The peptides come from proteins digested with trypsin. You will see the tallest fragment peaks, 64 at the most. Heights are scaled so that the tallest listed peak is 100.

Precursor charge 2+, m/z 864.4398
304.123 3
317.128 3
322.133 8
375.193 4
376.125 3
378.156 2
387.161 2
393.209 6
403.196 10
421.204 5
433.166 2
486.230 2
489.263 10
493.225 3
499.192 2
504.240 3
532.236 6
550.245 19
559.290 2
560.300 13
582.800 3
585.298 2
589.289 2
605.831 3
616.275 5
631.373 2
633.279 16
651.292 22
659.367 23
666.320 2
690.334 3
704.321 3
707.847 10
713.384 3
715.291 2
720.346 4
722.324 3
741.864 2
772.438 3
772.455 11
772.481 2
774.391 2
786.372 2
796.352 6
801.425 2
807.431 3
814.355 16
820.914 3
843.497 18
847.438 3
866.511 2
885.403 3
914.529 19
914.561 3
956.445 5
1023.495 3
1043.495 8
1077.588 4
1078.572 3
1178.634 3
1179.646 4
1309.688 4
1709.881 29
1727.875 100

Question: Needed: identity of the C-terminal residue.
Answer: Lysine (K)

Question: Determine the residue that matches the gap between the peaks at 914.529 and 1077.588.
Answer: The separation is 163.059, consistent with tyrosine (Y) at residue mass 163.063.

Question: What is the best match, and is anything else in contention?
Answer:
1. YGTVETYAAIVAAEAAK 99%

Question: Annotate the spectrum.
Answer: 1727.875 -> precursor; 659.367 -> y7; 651.292 -> b6; 914.529 -> y10; 550.245 -> b5; 843.497 -> y9; 814.355 -> b7; 633.279 -> b6-18; 560.300 -> y6; 772.455 -> y8; 489.263 -> y5; 403.196 -> b4-18; 322.133 -> b3; 532.236 -> b5-18; 393.209 -> a4; 796.352 -> b7-18; 956.445 -> b9; 421.204 -> b4; 1077.588 -> y11; 304.123 -> b3-18; 493.225 -> internal VETY; 1178.634 -> y12; 885.403 -> b8; 774.391 -> y16-17^2

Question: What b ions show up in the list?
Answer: b3, b4, b5, b6, b7, b8 and b9.

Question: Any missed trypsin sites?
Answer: There are none.